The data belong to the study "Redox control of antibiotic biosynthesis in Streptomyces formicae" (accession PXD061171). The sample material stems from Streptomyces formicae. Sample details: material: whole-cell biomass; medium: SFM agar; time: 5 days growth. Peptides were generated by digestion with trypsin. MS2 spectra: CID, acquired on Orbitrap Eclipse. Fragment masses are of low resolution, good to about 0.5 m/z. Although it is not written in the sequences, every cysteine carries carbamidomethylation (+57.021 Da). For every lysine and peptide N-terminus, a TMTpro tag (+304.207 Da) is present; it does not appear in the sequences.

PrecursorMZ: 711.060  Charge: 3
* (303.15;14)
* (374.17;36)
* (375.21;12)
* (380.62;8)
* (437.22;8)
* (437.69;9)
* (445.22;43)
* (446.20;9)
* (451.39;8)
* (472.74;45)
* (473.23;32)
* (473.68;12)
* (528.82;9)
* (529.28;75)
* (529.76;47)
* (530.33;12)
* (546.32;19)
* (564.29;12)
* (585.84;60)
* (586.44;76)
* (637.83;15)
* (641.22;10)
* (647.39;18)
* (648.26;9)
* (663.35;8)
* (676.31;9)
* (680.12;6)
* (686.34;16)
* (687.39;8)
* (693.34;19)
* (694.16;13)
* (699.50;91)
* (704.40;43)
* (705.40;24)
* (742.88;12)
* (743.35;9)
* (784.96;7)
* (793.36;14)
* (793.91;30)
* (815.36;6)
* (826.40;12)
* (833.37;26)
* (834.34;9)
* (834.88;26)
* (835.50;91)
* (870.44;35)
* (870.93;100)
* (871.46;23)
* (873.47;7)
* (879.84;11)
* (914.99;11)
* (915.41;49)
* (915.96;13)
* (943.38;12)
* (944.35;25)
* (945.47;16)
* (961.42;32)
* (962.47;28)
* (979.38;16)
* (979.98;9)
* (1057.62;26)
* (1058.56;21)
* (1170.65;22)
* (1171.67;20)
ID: AADTPLALIQEGTTAAQR
ID confidence: almost certain
Other possibilities: n/a
Theoretical neutral mass: 2130.1605 Da
Share of listed intensity explained: 39%
Bonds covered: 12 of 17
Precursor neutral mass: 2130.158 Da
Order not fixed by the main ion series: A1-T4, A7-L8, Q17-R18
Fragment matches:
585.84,b9^2+
915.41,b16^2+
445.22,y4
704.40,y7
374.17,y3
870.44,b15-H2O^2+
961.42,y9
793.91,b13^2+
833.37,y8
1057.62,b8
705.40,y7 13C
1170.65,b9
1058.56,b8 13C
546.32,y5
647.39,y6
686.34,y13^2+ or y7-H2O
303.15,y2
375.21,y3 13C
742.88,b12^2+
943.38,y9-H2O
834.34,y8 13C
446.20,y4 13C
648.26,y6 13C
437.22,b6^2+
380.62,b5^2+
663.35,b4
873.47,b6
815.36,y8-H2O